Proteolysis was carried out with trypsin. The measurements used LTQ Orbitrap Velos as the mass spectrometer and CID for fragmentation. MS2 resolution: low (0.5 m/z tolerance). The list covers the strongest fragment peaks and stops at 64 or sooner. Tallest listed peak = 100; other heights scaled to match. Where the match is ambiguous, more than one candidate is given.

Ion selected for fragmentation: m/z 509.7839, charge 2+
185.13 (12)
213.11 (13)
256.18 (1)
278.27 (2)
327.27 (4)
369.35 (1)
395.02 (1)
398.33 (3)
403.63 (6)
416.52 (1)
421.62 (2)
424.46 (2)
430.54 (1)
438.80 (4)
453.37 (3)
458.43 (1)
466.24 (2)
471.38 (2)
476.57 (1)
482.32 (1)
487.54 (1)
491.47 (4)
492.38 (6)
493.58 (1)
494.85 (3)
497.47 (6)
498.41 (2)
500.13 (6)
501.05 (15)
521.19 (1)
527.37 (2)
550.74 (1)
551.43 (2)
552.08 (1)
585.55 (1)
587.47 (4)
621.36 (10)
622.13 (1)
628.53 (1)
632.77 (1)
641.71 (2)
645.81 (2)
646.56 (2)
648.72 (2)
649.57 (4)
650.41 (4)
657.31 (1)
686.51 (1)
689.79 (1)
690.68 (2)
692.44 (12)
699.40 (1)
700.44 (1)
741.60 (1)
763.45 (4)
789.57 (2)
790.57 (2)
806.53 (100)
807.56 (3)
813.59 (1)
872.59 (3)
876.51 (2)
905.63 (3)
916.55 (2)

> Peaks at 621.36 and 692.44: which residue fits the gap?
Measured gap 71.08 versus residue mass 71.04: a match to alanine (A).

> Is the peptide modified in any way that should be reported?
No reportable modification.

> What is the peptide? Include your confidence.
LVNAETIMK, very strong, 99%

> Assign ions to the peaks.
806.53,y7
501.05,p-H2O^2
213.11,b2
185.13,a2
692.44,y6
621.36,y5
492.38,y4
327.27,b3
807.56,y7 iso1
398.33,b4
872.59,b8
905.63,y8
453.37,y8^2
493.58,y4 iso1

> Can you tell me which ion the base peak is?
The peak at m/z 806.53 is y7: the last 7 residues (NAETIMK), charge 1+.

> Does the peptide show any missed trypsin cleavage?
No site was missed.

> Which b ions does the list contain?
b2, b3, b4 and b8.